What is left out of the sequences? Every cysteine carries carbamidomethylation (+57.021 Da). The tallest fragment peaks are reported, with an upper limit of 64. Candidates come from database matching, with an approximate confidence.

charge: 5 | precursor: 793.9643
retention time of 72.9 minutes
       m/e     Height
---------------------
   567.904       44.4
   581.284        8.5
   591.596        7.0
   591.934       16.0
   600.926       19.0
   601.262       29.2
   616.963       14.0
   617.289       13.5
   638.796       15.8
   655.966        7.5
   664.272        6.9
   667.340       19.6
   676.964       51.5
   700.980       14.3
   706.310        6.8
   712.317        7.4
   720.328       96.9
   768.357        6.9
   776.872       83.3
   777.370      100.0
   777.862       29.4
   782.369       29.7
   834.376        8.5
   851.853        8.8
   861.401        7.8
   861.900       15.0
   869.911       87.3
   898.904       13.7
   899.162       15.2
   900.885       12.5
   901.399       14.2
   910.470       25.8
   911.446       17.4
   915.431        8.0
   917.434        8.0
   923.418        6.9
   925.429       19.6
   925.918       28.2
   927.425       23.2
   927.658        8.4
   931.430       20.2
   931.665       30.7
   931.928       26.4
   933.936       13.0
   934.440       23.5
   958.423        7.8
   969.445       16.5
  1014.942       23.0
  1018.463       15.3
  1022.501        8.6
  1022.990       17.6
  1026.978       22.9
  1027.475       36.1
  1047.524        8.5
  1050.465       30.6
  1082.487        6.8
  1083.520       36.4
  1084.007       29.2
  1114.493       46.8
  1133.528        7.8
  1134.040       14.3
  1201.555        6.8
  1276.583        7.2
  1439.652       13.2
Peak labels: 667.34 (y5), 782.37 (y6), 910.47 (y7), 1047.52 (y8), 581.28 (y9^2), 1276.58 (y10), 638.80 (y10^2), 1439.65 (y11), 720.33 (y11^2), 776.87 (y12^2), 869.91 (y13^2), 933.94 (y14^2), 969.45 (y15^2), 1026.98 (y16^2), 1083.52 (y17^2), 834.38 (b8), 1201.56 (b11), 601.26 (b11^2), 567.90 (b15^3), 900.89 (b16^2), 600.93 (b16^3), 1014.94 (b18^2), 676.96 (b18^3), 1050.47 (b19^2), 1114.49 (b20^2), 768.36 (y12-NH3^2), 861.40 (y13-NH3^2), 925.43 (y14-NH3^2), 1018.46 (y16-NH3^2), 777.37 (y12^2 M+1), 861.90 (y13-NH3^2 M+1), 934.44 (y14^2 M+1), 1027.48 (y16^2 M+1)
Proposed sequence: SGVMSEKDHMVTM(+15.99)HDVLDAQWLYDNHKDESYLR
How sure: 55%
Next best: SGVMSEKDHM(+15.99)VTMHDVLDAQWLYDNHKDESYLR [30%]; SGVM(+15.99)SEKDHMVTMHDVLDAQWLYDNHKDESYLR [10%]
Positional isomers that this scan does not fully resolve.
Organism: Homo sapiens
Precursor neutral mass: 3964.785 Da

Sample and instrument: Species of origin: Homo sapiens. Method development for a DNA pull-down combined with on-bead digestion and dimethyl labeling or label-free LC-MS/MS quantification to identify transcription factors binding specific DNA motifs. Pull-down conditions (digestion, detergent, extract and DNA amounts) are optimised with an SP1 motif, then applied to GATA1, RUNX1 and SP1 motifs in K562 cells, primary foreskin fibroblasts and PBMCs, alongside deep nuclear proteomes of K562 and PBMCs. Sample details: method: label-free. Peptides were generated by digestion with trypsin. The fragmentation method was HCD.